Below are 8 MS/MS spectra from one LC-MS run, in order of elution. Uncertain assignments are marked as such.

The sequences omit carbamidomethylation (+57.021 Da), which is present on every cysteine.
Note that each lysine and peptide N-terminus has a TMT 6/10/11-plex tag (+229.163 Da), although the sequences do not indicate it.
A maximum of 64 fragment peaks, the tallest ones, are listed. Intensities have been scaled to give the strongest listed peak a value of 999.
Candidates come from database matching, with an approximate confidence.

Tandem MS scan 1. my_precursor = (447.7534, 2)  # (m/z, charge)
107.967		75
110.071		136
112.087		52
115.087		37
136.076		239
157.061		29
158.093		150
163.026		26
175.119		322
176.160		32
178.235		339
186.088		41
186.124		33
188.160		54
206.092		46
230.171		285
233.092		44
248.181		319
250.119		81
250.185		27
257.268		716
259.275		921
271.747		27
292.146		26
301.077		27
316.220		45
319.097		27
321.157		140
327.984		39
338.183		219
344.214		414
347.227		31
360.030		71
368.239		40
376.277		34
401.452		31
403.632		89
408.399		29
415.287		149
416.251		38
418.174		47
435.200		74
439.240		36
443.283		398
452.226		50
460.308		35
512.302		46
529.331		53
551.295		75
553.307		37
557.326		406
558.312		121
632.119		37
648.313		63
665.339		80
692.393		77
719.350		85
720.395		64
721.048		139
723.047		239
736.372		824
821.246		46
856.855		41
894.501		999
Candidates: no confident match

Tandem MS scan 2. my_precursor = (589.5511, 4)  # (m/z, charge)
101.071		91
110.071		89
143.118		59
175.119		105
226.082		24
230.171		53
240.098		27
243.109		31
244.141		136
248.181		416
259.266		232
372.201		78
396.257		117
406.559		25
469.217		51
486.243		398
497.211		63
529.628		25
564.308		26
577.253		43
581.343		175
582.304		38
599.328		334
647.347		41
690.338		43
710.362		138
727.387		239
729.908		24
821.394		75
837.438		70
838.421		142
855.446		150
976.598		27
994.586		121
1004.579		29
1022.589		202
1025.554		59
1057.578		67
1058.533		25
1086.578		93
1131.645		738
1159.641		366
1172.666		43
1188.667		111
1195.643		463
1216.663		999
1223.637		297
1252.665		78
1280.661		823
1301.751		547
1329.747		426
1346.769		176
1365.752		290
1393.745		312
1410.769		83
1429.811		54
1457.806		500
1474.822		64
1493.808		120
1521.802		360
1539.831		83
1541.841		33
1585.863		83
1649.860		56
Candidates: no confident match

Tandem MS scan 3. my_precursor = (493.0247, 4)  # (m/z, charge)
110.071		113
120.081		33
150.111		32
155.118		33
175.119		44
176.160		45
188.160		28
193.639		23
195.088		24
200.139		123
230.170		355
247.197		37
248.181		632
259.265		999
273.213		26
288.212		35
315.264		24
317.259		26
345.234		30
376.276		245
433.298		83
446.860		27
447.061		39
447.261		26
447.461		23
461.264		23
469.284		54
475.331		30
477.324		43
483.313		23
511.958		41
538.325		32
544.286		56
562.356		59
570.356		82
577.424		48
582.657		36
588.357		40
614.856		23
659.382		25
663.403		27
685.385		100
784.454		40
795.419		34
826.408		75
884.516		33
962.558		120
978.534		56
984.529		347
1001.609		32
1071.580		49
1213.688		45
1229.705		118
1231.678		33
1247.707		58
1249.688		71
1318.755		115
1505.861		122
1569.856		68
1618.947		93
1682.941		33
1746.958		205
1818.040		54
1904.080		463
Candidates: no confident match

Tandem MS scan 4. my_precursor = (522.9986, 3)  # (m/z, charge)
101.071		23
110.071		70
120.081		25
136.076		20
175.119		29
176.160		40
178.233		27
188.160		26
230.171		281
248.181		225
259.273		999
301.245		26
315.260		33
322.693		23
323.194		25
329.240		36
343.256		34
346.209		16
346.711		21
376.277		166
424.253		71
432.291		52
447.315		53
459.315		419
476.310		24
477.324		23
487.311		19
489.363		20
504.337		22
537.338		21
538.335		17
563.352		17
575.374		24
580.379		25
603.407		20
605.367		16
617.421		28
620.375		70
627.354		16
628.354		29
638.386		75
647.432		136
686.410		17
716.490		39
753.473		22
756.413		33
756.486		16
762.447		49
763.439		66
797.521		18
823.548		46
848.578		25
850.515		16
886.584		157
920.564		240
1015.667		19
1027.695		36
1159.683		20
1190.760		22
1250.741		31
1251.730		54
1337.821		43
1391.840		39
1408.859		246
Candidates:
* FAKDGITK [probable]
* LKYEAQK [unlikely]
More than one peptide fits the precursor and some of the fragments.
Protein match: Xanthine phosphoribosyltransferase (xpt, P42085)
Peaks accounted for under the best match:
101.071		23 = n/a
110.071		70 = n/a
120.081		25 = Imm-F
136.076		20 = n/a
175.119		29 = n/a
176.160		40 = n/a
178.233		27 = n/a
188.160		26 = n/a
230.171		281 = intact tag
248.181		225 = n/a
259.273		999 = n/a
301.245		26 = n/a
315.260		33 = n/a
322.693		23 = n/a
323.194		25 = n/a
329.240		36 = n/a
343.256		34 = n/a
346.209		16 = n/a
346.711		21 = n/a
376.277		166 = y1
424.253		71 = n/a
432.291		52 = n/a
447.315		53 = n/a
459.315		419 = y2-H2O
476.310		24 = n/a
477.324		23 = y2
487.311		19 = n/a
489.363		20 = n/a
504.337		22 = n/a
537.338		21 = n/a
538.335		17 = n/a
563.352		17 = n/a
575.374		24 = n/a
580.379		25 = n/a
603.407		20 = n/a
605.367		16 = n/a
617.421		28 = n/a
620.375		70 = n/a
627.354		16 = n/a
628.354		29 = n/a
638.386		75 = n/a
647.432		136 = y4
686.410		17 = n/a
716.490		39 = n/a
753.473		22 = n/a
756.413		33 = n/a
756.486		16 = n/a
762.447		49 = n/a
763.439		66 = n/a
797.521		18 = n/a
823.548		46 = n/a
848.578		25 = n/a
850.515		16 = n/a
886.584		157 = n/a
920.564		240 = b4
1015.667		19 = n/a
1027.695		36 = n/a
1159.683		20 = n/a
1190.760		22 = y7
1250.741		31 = n/a
1251.730		54 = n/a
1337.821		43 = n/a
1391.840		39 = n/a
1408.859		246 = n/a

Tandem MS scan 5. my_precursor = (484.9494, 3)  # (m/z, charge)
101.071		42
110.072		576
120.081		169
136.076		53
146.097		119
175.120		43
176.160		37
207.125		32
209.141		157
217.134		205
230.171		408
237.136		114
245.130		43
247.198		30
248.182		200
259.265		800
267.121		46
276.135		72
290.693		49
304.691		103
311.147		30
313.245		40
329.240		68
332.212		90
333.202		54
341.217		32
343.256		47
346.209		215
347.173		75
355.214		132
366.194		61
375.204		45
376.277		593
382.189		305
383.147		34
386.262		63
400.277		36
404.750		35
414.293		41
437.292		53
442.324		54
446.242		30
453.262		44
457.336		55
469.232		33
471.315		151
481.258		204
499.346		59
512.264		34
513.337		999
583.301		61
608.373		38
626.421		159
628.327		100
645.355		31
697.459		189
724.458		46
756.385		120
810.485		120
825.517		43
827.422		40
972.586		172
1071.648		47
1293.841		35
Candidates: no reliable match

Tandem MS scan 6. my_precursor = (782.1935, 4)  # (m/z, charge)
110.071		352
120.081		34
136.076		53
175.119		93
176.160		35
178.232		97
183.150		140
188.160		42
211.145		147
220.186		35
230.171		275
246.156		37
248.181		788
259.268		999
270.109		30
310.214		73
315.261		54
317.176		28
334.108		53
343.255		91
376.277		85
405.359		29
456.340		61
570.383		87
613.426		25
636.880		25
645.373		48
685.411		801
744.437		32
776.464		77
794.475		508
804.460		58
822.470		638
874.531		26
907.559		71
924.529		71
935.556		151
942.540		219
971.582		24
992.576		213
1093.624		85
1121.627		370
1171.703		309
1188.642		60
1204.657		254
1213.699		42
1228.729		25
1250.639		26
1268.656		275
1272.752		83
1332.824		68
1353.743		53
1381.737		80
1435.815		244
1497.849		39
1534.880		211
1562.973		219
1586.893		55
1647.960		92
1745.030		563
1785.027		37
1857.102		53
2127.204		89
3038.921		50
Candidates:
* LLNDHLGEM[Oxidation]LPIVYTPTVGTAIKR [probable]
Peaks accounted for:
110.071		352 = Imm-H
120.081		34 = n/a
136.076		53 = Imm-Y
175.119		93 = y1
176.160		35 = n/a
178.232		97 = n/a
183.150		140 = n/a
188.160		42 = n/a
211.145		147 = n/a
220.186		35 = n/a
230.171		275 = intact tag
246.156		37 = n/a
248.181		788 = n/a
259.268		999 = n/a
270.109		30 = n/a
310.214		73 = internal-PIV
315.261		54 = a1
317.176		28 = n/a
334.108		53 = internal-GEM[Oxidation]
343.255		91 = b1
376.277		85 = n/a
405.359		29 = n/a
456.340		61 = b2
570.383		87 = b3
613.426		25 = n/a
636.880		25 = n/a
645.373		48 = n/a
685.411		801 = b4
744.437		32 = n/a
776.464		77 = n/a
794.475		508 = a5
804.460		58 = b5-H2O
822.470		638 = b5
874.531		26 = n/a
907.559		71 = a6
924.529		71 = n/a
935.556		151 = b6
942.540		219 = n/a
971.582		24 = n/a
992.576		213 = b7
1093.624		85 = a8
1121.627		370 = b8
1171.703		309 = n/a
1188.642		60 = n/a
1204.657		254 = b9-CH4SO
1213.699		42 = n/a
1228.729		25 = n/a
1250.639		26 = b9-H2O
1268.656		275 = b9
1272.752		83 = n/a
1332.824		68 = n/a
1353.743		53 = a10
1381.737		80 = b10
1435.815		244 = n/a
1497.849		39 = n/a
1534.880		211 = n/a
1562.973		219 = n/a
1586.893		55 = n/a
1647.960		92 = n/a
1745.030		563 = n/a
1785.027		37 = n/a
1857.102		53 = n/a
2127.204		89 = n/a
3038.921		50 = n/a

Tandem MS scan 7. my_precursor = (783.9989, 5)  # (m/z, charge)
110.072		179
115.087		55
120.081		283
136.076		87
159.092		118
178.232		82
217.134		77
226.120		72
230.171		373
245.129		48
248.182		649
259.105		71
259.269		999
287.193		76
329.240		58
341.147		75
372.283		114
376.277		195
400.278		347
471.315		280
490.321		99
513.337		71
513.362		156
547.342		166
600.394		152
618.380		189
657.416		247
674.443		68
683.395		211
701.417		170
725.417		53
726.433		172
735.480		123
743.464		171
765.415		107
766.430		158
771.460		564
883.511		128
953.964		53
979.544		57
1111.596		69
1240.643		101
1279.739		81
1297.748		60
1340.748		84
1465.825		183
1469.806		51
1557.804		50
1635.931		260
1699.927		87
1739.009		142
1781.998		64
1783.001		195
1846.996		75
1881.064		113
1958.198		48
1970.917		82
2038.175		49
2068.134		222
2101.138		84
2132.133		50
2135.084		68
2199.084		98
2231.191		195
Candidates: unidentified

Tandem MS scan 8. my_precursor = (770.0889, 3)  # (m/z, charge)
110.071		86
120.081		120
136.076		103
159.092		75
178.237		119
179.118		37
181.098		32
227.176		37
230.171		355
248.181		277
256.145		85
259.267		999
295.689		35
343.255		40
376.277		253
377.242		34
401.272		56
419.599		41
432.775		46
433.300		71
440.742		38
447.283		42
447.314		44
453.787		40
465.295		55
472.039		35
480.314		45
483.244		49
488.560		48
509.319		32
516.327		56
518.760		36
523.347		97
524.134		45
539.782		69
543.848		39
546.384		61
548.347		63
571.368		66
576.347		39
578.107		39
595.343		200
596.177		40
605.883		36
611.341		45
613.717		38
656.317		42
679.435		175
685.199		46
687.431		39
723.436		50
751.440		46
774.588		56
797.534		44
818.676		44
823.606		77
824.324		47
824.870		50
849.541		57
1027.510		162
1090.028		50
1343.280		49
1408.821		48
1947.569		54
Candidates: unassigned

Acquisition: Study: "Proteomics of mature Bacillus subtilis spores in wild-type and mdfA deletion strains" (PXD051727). This sample is of Bacillus subtilis PY79 origin. Sample conditions: strain: PY79; material: mature spores; extract: high pH reversed-phase peptide fraction; fraction: 7. The peptides come from proteins digested with trypsin. Instrument of acquisition: Orbitrap Fusion.